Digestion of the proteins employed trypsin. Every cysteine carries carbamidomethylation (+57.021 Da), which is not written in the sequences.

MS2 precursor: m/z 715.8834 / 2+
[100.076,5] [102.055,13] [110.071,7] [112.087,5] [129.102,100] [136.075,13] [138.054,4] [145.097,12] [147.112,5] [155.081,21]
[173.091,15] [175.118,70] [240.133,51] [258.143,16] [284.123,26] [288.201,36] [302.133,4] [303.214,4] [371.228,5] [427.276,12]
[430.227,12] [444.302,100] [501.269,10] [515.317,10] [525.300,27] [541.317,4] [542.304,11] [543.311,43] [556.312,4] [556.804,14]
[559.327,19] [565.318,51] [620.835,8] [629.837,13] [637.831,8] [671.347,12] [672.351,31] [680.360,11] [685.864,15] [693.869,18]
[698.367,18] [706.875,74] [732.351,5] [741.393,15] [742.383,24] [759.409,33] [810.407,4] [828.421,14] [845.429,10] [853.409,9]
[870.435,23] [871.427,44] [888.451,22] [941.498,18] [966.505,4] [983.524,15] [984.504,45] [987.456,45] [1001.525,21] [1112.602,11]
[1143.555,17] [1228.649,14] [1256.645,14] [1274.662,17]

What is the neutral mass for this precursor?
That works out to 1429.752 Da: (m/z − 1.00728) × 2.

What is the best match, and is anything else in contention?
ATEKLEAEDRLR
Confidence in the match: 99%
Lower-ranked matches: -

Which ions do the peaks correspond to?
ion	m/z
y1	175.12
y2	288.20
y3	444.30
y4	559.33
y6	759.41
y7	888.45
y8	1001.53
y8++	501.27
y9++	565.32
y10++	629.84
y11++	680.36
b2	173.09
b3	302.13
b4	430.23
b5	543.31
b6	672.35
b9	987.46
b10	1143.56
b11	1256.65
y3-NH3	427.28
y4-H2O	541.32
y4-NH3	542.30
y5-NH3	671.35
y6-H2O	741.39
y6-NH3	742.38
y7-H2O	870.44
y7-NH3	871.43
y8-H2O	983.52
y8-NH3	984.50
y9-NH3	1112.60
y9-H2O++	556.31
y9-NH3++	556.80
y10-H2O++	620.84
b2-H2O	155.08
b3-H2O	284.12
b5-H2O	525.30
a2	145.10
a5	515.32
a11	1228.65
prec-H2O++	706.88
int EK-H2O	240.13
int EK	258.14
int EKL	371.23
imm. E	102.06
imm. R-NH3	112.09

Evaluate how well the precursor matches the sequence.
The theoretical m/z is 715.8835, which gives an error of -0.2 ppm.

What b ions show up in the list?
b2, b3, b4, b5, b6, b9, b10 and b11.

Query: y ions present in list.
y1, y2, y3, y4, y6, y7, y8, y9, y10 and y11.

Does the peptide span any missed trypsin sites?
2 missed: after K4 and R10.